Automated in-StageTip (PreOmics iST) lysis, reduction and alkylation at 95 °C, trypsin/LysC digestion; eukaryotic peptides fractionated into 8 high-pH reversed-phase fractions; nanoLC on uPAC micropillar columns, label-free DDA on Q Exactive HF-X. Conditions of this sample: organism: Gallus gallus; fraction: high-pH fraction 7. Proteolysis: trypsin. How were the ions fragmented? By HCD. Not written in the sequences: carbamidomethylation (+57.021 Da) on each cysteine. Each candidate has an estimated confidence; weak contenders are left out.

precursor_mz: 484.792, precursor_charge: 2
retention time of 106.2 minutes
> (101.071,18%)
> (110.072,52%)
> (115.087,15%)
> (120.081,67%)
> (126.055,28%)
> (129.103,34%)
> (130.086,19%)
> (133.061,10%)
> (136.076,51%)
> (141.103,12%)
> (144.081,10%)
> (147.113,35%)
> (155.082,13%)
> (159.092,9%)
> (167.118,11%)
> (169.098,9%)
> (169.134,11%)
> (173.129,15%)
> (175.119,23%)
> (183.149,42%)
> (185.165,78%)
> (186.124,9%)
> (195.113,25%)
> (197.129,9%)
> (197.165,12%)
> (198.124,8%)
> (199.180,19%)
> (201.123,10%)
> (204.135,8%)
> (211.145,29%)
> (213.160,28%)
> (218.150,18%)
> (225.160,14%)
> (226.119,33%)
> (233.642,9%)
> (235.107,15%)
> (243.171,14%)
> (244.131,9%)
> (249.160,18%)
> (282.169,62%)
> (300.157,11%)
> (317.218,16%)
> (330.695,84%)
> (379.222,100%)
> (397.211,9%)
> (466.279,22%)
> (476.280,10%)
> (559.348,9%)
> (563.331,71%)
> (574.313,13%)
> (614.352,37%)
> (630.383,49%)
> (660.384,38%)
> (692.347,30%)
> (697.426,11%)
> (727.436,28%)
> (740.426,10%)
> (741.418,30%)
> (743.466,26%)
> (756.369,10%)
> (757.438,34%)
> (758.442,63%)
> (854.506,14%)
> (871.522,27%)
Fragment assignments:
630.38	y6
147.11	y1
129.10	y1-H2O
226.12	b2
871.52	y8
743.47	y7
130.09	y1-NH3
101.07	Imm-Q
218.15	y2
854.51	y8-NH3
476.28	parent-NH3++
201.12	y2-NH3
198.12	a2
Shortlist:
  PQLGELLAK 85%
  other 15%
Modified residues: none
Calculated mass: 967.5702 Da
Neutral mass: 967.569 Da
Stretches of unproven order: G4-L7